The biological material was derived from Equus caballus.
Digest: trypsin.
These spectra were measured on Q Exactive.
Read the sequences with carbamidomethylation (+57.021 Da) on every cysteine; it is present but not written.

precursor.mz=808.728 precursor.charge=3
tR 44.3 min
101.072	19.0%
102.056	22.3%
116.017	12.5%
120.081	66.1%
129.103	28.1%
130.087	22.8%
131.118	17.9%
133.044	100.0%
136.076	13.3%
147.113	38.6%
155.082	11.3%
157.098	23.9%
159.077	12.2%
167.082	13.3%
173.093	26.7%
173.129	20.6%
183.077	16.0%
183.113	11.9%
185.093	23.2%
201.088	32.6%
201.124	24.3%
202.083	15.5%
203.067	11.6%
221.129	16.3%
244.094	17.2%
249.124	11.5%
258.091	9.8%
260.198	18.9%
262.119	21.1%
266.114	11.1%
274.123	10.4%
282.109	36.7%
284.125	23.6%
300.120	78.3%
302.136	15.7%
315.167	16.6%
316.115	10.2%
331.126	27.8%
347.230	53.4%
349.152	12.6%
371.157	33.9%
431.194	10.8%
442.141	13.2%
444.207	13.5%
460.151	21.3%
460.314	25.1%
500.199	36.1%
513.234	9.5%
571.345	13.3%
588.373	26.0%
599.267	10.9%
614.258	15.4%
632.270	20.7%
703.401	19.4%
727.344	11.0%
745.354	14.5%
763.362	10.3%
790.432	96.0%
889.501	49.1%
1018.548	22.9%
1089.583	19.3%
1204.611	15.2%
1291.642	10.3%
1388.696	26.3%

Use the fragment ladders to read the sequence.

The precursor m/z of 808.728 at charge 3+ translates to a neutral mass of 2423.162 Da.

y series from the C-terminal end, starting value H2O + H+ (19.018):
y1 147.113: +128.095 = K
y2 260.198: +113.085 = L/I
y3 347.230: +87.032 = S
y4 460.314: +113.084 = L/I
y5 588.373: +128.059 = Q
y6 703.401: +115.028 = D
y7 790.432: +87.031 = S
y8 889.501: +99.069 = V
y9 1018.548: +129.047 = E
y10 1089.583: +71.035 = A
y11 1204.611: +115.028 = D
y12 1291.642: +87.031 = S
y13 1388.696: +97.054 = P
Intact peptide (MH+) less the final y ion: 1035.47 = an open gap

b ions, from the N-terminus, starting at a proton (1.007):
b2 201.088: +200.081 = a gap (could be A + E, in either order)
b3 302.136: +101.048 = T
b? 763.362: +461.226 = an open gap

Given the precursor mass, the b ion at 763.362 and the y ion at 1388.696 break bonds that are 273.12 apart: a gap (could be C(+57.02) + L/I, or S + W, in either order)

Sequence with mass gaps: (200.081 Da)T(461.226 Da)(273.12 Da)PSDAEVSDQLSLK. Any L could be I.

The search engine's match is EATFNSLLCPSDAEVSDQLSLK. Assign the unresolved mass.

200.081 Da is EA, whose residues add up to 200.080.
461.226 Da is FNSL, whose residues add up to 461.227.
273.12 Da is LC(cam), whose residues add up to 273.115.
Its calculated mass is 2423.153 Da, and the precursor gives 2423.162.

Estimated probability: 99%
Peak labels:
m/z 133.044: imm C(cam)
m/z 790.432: y7
m/z 300.120: internal-PSD
m/z 120.081: imm F
m/z 347.230: y3
m/z 889.501: y8
m/z 147.113: y1
m/z 282.109: internal-PSD-H2O
m/z 500.199: internal-PSDAE
m/z 371.157: internal-PSDA
m/z 201.088: b2
m/z 129.103: y1-H2O
m/z 331.126: internal-SDQ
m/z 173.093: a2
m/z 1388.696: y13
m/z 588.373: y5
m/z 460.314: y4
m/z 201.124: internal-SL
m/z 157.098: internal-PS-CO
m/z 284.125: b3-H2O
m/z 185.093: internal-PS
m/z 1018.548: y9
m/z 130.087: y1-NH3
m/z 102.056: a1
m/z 460.151: internal-CPSD
m/z 262.119: internal-FN
m/z 632.270: b6-H2O
m/z 173.129: internal-SL-CO
m/z 703.401: y6
m/z 1089.583: y10
m/z 101.072: imm Q
m/z 260.198: y2
m/z 244.094: internal-DQ
m/z 315.167: internal-NSL
m/z 221.129: internal-TF-CO
m/z 183.077: b2-H2O
m/z 302.136: b3
m/z 202.083: internal-NS
m/z 1204.611: y11
m/z 745.354: b7-H2O
m/z 444.207: internal-SDQL
m/z 571.345: y5-NH3
m/z 167.082: internal-PS-H2O
m/z 349.152: internal-FNS
m/z 183.113: internal-SL-H2O
m/z 203.067: internal-SD
m/z 249.124: internal-TF
m/z 599.267: internal-PSDAEV
m/z 431.194: b4-H2O
m/z 274.123: internal-LC
m/z 763.362: b7
m/z 1291.642: y12
m/z 316.115: internal-DAE
m/z 258.091: internal-CP